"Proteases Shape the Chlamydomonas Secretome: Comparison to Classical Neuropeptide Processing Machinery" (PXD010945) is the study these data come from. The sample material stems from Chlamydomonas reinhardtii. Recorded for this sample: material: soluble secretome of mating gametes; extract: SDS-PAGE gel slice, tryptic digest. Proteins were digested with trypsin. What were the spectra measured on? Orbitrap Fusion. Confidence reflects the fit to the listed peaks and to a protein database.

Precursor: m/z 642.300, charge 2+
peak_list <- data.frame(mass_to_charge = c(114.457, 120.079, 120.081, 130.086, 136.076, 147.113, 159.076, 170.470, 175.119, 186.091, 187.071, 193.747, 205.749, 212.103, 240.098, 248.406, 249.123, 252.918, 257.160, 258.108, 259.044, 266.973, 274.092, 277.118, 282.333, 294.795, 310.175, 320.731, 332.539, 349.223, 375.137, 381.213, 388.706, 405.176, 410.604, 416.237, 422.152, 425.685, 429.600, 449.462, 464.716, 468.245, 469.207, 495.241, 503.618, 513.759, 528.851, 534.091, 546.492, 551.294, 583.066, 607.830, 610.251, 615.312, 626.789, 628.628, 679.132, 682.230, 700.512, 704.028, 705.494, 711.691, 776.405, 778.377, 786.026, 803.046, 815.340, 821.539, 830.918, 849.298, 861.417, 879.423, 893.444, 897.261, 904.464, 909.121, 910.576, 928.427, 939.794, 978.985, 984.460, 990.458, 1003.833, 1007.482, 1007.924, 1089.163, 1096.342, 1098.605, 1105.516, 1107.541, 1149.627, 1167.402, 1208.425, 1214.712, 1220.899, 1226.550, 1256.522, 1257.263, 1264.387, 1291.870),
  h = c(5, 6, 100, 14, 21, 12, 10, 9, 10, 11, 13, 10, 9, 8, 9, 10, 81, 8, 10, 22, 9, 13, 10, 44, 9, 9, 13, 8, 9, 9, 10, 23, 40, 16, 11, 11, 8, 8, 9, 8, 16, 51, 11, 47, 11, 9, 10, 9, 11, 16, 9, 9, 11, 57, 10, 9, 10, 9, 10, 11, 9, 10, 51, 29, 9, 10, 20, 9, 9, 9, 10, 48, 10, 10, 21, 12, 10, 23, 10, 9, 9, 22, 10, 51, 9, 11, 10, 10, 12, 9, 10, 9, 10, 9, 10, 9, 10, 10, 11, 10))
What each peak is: 120.081: imm(F) | 249.123: a2 | 615.312: y5 | 1007.482: y8 | 468.245: y4 | 879.423: y7 | 495.241: y8-H2O++ | 277.118: b2 | 778.377: y6 | 381.213: y3 | 990.458: y8-NH3 | 258.108: internal EQ | 136.076: imm(Y) | 405.176: b3 | 130.086: y1-NH3 | 310.175: y2 | 147.113: y1 | 469.207: internal YFSA | 861.417: y7-H2O | 159.076: internal SA | 240.098: internal EQ-H2O
Leading candidate: FEQTYFSAYK 0.99
Mods: none; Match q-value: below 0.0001; Species: Chlamydomonas reinhardtii; Stretches of unproven order: F1-E2